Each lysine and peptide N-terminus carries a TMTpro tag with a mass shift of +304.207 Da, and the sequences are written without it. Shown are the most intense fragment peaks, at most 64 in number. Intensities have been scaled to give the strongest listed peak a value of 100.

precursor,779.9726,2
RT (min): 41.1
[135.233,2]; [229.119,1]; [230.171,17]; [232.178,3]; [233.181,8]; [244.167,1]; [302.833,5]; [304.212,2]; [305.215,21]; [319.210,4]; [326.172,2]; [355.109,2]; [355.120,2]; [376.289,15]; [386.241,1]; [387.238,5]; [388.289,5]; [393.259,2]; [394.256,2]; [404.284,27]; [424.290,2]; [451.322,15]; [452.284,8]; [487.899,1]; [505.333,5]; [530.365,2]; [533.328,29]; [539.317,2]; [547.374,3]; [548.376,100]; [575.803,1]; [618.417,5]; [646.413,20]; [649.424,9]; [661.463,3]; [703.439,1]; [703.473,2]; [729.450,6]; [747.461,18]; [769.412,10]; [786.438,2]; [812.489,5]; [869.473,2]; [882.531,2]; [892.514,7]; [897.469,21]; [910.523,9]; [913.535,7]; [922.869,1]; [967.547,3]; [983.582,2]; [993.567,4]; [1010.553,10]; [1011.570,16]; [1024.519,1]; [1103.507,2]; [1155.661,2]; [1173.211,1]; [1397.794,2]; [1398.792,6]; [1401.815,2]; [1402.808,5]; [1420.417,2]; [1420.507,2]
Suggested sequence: VEITYTPK 0.99
PTMs: only the fixed ones
Molecular formula: C60[13C]14H121N11[15N]4O20
Error: +2.8 ppm
Intensity explained: 67%
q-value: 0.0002
Protein: Isocitrate dehydrogenase [NADP] cytoplasmic (Idh1, O88844)
Residues: 152-159
Observed mass: 1557.931 Da
Ions assigned: cleaved tag = 305.215, a1 = 376.289, b1 = 404.284, y1 = 451.322, a2 = 505.333, y2-H2O = 530.365, b2 = 533.328, y2 = 548.376, a3 = 618.417, b3 = 646.413, y3 = 649.424, b4-H2O = 729.450, b4 = 747.461, y4 = 812.489, a5 = 882.531, b5-H2O = 892.514, b5 = 910.523, y5 = 913.535, a6 = 983.582, b6-H2O = 993.567, b6 = 1011.570, y7 = 1155.661
Probable second peptide in the scan: FSTEQLPK (2+), giving b2 = 539.317, y3 = 661.463, b4 = 769.412, b5 = 897.469, b6 = 1010.553

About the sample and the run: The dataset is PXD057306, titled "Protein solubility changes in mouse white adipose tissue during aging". Source species: Mus musculus. Sample details: run type: fraction series; material: white adipose tissue; fraction: basic pH reverse phase fraction 34. Protease for the digest: trypsin. The instrument was Q Exactive HF, and the fragmentation method was HCD.